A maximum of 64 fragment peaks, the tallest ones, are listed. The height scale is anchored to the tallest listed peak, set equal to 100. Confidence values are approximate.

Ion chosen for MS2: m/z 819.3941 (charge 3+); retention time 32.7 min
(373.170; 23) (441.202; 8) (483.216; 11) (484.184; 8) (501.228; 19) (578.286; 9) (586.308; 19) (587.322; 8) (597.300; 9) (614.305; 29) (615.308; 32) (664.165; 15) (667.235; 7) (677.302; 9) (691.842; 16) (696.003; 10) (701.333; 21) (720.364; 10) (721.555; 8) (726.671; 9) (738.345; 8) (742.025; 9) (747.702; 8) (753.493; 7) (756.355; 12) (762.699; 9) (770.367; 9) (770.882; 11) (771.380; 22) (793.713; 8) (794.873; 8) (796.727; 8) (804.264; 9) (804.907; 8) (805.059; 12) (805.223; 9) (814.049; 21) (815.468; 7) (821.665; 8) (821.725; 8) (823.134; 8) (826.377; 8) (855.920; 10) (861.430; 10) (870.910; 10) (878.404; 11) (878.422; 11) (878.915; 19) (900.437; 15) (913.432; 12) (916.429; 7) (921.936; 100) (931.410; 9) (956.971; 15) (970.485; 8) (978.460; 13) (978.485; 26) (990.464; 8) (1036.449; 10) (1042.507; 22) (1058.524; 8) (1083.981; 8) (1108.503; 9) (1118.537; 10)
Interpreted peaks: y5+ 677.302, y7+ 861.430, y11++ 691.842, y12++ 720.364, y13++ 770.882, y15++ 878.422, y16++ 921.936, y17++ 978.485, y18++ 1042.507, b4+ 373.170, b5+ 501.228, b6+ 614.305, b7+ 701.333, b9+ 916.429, y16-NH3++ 913.432, b5-H2O+ 483.216, b6-NH3+ 597.300, b8-H2O+ 770.367
Candidate peptides:
1. ATAEQISSQTGNK(carb)VHAIQC(cam)DVR, probability 0.35
Measured neutral mass: 2455.160 Da

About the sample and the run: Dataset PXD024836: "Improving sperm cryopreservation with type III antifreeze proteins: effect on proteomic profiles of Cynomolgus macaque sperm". Conditions of this sample: organism: Macaca fascicularis; material: sperm. Cleavage enzyme: trypsin. These spectra were measured on timsTOF Pro.